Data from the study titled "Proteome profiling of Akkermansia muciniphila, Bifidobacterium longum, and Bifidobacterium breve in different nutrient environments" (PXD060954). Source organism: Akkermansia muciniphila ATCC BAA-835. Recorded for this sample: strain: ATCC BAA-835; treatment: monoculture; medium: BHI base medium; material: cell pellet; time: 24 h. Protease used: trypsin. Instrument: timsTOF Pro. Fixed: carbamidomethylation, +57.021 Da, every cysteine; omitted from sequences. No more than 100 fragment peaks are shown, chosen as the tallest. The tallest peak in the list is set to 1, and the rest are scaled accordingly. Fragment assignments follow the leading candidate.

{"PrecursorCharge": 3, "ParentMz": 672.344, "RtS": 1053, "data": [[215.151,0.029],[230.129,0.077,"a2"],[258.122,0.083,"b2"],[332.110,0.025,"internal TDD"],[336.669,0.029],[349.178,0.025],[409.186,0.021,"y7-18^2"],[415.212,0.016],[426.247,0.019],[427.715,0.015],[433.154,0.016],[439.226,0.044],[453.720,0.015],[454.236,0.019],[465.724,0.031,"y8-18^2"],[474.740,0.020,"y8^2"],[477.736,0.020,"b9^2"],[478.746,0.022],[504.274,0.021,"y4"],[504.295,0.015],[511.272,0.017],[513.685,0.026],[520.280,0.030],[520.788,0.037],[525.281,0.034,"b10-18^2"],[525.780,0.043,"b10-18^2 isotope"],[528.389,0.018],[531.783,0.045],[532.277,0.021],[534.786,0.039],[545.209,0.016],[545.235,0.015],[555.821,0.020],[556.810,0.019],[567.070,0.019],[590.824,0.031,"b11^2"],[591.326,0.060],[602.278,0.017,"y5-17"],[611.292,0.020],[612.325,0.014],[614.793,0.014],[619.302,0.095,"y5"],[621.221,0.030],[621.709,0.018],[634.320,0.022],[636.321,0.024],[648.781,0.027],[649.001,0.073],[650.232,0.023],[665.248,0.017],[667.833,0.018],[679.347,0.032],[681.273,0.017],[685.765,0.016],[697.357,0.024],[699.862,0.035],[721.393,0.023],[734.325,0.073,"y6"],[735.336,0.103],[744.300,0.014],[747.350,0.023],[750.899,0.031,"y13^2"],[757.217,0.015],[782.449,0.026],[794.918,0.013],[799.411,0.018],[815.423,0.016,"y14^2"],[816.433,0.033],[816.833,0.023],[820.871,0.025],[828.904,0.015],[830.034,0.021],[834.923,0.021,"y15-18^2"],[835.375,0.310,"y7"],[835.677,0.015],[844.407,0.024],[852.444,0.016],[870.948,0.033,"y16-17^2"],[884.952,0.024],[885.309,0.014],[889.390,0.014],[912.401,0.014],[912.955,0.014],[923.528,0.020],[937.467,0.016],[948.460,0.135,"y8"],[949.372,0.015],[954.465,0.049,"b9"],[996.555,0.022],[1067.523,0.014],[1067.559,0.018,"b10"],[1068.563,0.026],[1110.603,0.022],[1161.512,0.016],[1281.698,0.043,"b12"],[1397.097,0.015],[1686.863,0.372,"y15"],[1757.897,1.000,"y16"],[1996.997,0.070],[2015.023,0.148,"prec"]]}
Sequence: AWAGERPVSILTDDETVR
Est. probability: 0.99
Also possible: nothing close
Modified residues: none
Formula: C87H139N25O30
Share of listed intensity explained: 61%
Bonds covered: 10 of 17
Taxon: Akkermansia muciniphila
Residues the ladder does not order: A1-W2, R6-S9, E15-R18